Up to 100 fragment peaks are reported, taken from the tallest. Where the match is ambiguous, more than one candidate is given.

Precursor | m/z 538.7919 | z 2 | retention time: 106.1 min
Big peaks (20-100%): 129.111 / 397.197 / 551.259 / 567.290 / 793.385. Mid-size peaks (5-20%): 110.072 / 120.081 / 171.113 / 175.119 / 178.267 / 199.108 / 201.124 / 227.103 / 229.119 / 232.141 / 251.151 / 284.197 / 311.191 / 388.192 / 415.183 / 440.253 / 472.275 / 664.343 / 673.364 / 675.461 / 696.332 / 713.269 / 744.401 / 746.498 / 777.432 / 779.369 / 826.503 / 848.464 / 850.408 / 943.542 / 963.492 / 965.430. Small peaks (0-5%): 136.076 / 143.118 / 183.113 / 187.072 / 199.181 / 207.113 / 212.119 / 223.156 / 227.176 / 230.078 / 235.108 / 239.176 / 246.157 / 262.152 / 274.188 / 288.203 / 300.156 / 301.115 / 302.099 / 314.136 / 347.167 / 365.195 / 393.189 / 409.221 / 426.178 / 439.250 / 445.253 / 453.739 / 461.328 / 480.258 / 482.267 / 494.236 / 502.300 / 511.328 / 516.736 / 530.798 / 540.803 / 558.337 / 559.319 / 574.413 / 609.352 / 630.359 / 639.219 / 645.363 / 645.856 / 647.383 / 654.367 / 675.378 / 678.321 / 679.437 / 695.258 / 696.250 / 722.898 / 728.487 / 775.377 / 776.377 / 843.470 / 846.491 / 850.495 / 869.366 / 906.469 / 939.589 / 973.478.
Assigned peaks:
y1: 175.119
y2: 262.152
y3: 409.221
y4: 480.258
y5: 567.290
y6: 696.332
y7: 793.385
y7++: 397.197
y8: 906.469
y8++: 453.739
y9: 963.492
b2: 171.113
b3: 284.197
y6-H2O: 678.321
y7-H2O: 775.377
y7-H2O++: 388.192
a2: 143.118
int PE-CO: 199.108
int FS-CO: 207.113
int PE: 227.103
int FS: 235.108
int PES: 314.136
immonium F: 120.081
Peptide candidates:
  LGLPESAFSR (0.99)
Formula: C48H77N13O15 | Monoisotopic mass: 1075.5662 Da | Matched intensity: 46% | Backbone bonds with an ion: 9 of 9 | Taxon: Rhizobium etli | Residues the ladder does not order: none

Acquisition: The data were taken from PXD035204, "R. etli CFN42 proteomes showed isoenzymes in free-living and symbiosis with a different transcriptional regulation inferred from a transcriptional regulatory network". Source species: Rhizobium etli CFN 42. Experimental condition: strain: CFN42; material: free-living cells; setting: free-living culture; time: 6 h growth; medium: minimal medium with ammonium chloride and succinate. The digest was prepared with trypsin. Setup: LTQ, HCD.